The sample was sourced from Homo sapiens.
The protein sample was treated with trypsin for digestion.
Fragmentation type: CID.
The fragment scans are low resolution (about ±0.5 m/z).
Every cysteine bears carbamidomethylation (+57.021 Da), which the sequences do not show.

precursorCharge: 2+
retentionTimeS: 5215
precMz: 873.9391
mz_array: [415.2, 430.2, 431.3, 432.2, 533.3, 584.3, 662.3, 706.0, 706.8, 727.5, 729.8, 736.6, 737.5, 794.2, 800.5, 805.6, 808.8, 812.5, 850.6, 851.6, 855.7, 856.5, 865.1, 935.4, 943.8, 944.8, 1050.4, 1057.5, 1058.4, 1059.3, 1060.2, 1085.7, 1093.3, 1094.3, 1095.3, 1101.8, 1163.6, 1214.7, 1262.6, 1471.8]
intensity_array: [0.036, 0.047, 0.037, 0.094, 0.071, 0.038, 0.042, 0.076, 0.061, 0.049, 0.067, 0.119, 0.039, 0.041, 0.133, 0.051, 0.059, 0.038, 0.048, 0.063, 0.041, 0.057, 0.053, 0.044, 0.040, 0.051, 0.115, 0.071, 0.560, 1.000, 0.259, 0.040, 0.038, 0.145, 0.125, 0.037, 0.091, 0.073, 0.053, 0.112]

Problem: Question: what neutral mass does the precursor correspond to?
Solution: The expression (m/z − 1.00728) × 2 evaluates to 1745.864 Da.

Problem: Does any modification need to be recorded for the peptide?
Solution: No, there is none to report.

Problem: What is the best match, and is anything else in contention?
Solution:
1. TQAALVLDCLETRQE (prob. 99%)

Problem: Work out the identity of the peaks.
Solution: 800.5 -> b14 2+ | 736.6 -> b13 2+ | 1050.4 -> y8 | 1471.8 -> b13 | 432.2 -> y3 | 1163.6 -> y9 | 1214.7 -> b11 | 533.3 -> y4 | 865.1 -> prec-H2O 2+ | 1262.6 -> y10 | 935.4 -> y7 | 662.3 -> y5 | 1085.7 -> b10 | 812.5 -> b8 | 584.3 -> b6 | 415.2 -> y3-NH3